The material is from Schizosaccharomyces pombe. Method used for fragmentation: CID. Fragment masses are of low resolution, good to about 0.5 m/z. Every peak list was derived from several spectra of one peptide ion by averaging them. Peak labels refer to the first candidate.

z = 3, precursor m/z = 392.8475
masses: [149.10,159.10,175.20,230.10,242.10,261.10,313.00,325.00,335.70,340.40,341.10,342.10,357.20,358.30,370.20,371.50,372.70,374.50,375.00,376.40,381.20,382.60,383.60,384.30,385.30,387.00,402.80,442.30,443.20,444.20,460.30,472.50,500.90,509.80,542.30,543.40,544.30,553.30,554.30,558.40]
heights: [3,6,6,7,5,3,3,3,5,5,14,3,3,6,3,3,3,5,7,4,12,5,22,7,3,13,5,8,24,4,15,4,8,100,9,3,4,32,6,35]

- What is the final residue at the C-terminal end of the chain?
  K = lysine.

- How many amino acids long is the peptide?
  Residue count: 11.

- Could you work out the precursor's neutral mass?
  It comes to 1175.521 Da, via (m/z − 1.00728) × 3.

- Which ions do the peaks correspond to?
  402.80 y7 2+; 460.30 y8 2+ +D; 509.80 y9 2+ +V; 553.30 y10 2+ +S; 159.10 b2 +AS; 341.10 b7 2+; 500.90 y9-H2O 2+; 230.10 a3; 387.00 prec-H2O 3+

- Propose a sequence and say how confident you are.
  ASVDHGNFSDK
Probability correct: 99%

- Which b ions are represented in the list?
  b2 and b7.

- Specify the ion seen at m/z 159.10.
  m/z 159.10 is due to b2, that is, the first 2 residues (AS), charge 1+.

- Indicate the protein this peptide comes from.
  Transcription regulator complex subunit bur6 (bur6, Q10315), residues 177 to 187.

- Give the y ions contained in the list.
  y7, y8, y9 and y10.